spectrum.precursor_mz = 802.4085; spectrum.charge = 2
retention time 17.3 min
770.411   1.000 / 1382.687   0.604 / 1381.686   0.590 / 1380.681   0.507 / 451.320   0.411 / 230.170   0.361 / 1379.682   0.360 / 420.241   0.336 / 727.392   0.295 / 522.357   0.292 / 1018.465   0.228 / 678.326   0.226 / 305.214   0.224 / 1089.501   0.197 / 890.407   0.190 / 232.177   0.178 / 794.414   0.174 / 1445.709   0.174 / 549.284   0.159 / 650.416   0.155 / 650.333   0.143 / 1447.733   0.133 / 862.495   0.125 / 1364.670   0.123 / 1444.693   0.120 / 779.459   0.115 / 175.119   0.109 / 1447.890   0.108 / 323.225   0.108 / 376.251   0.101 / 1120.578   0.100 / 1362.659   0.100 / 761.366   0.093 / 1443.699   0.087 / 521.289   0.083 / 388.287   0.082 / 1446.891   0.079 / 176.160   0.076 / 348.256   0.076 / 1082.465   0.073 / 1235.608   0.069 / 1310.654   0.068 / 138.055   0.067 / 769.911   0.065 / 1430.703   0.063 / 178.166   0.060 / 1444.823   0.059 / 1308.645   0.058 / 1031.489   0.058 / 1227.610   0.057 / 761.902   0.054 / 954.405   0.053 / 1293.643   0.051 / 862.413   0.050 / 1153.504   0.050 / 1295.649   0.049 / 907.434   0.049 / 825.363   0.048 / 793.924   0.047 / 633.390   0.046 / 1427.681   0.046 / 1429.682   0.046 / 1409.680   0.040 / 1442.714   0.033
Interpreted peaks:
intact tag 305.214
b1 420.241
y1 451.320
a2 521.289
y2 522.357
b2 549.284
y3-NH3 633.390
a3 650.333
y3 650.416
b3 678.326
b4-CH4SO 761.366
parent-CH4SO++ 770.411
y4 779.459
b4 825.363
y5-CH4SO 862.495
b5-CH4SO 890.407
b5 954.405
b6-CH4SO 1018.465
b6 1082.465
b7-CH4SO 1089.501
y7-CH4SO 1120.578
b7 1153.504
Possible identities:
1. [TMTpro]-DEEM[Oxidation]EQAK[TMTpro] [99%]
Molecular formula: C54[13C]14H112N12[15N]4O25S; Calculated monoisotopic mass: 1602.8056 Da; Precursor error: -2.0 ppm; Share of listed intensity explained: 44%; Precursor neutral mass: 1602.802 Da

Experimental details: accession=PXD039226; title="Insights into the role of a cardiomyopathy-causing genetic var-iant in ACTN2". Source species: Mus musculus. Proteolysis: trypsin. For these measurements the instrument was Q Exactive HF.